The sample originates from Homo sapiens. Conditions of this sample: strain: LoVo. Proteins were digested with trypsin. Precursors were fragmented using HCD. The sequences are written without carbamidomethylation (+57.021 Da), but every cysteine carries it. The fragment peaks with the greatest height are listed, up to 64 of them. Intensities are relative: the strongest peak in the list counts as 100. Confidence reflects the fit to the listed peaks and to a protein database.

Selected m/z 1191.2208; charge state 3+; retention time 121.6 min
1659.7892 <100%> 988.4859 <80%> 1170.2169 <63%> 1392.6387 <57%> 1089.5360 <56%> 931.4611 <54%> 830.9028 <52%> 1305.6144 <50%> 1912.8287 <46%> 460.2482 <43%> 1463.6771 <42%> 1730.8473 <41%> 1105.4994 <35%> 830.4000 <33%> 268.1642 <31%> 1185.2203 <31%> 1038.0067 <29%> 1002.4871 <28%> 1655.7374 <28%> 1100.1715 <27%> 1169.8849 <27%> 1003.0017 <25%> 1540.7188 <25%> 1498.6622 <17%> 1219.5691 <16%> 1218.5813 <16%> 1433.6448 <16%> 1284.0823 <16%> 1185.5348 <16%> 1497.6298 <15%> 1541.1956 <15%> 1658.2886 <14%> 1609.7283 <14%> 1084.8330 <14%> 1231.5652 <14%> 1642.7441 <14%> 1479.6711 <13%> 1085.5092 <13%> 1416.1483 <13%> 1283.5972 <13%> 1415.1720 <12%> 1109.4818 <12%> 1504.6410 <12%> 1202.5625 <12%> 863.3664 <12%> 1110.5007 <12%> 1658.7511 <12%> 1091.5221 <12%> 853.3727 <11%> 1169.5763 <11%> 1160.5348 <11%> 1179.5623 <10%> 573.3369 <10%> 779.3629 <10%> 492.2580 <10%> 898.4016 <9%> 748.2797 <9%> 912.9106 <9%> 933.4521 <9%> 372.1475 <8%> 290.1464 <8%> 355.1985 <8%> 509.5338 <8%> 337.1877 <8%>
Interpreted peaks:
ion	m/z
y_2 +DR	290.15
y_4 +GL	460.25
y_5 +L	573.34
y_8 +PCT	931.46
y_9 +G	988.49
y_10 +T	1089.54
y_11 +E	1218.58
y_12 +S	1305.61
y_13 +S	1392.64
y_14 +A	1463.68
y_16 +PV	1659.79
y_16++	830.40
y_17 +A	1730.85
b_17	1912.83
y_16-NH3	1642.74
y_31-H2O++	1655.74
b_15-NH3++	863.37
b_24-H2O++	1283.60
b_24-NH3++	1284.08
prec-H2O+++	1185.22
prec-NH3+++	1185.53
int(VAP)	268.16
int(SVAP)	355.20
int(ENQ)	372.15
y_16++ 13C	830.90
Candidate sequences:
1. NENQEESSQEVHMLSVAPVASSETGPCTLGLDR (90%)
Mods: only the fixed ones
Formula: C145H235N43O58S2
Calculated monoisotopic mass: 3570.6203 Da
Precursor mass error: +5.7 ppm
Matched intensity: 58%
Bond coverage: 12 of 32
Residues the ladder does not order: N1-V16, P18-V19, P26-T28, G30-L31, D32-R33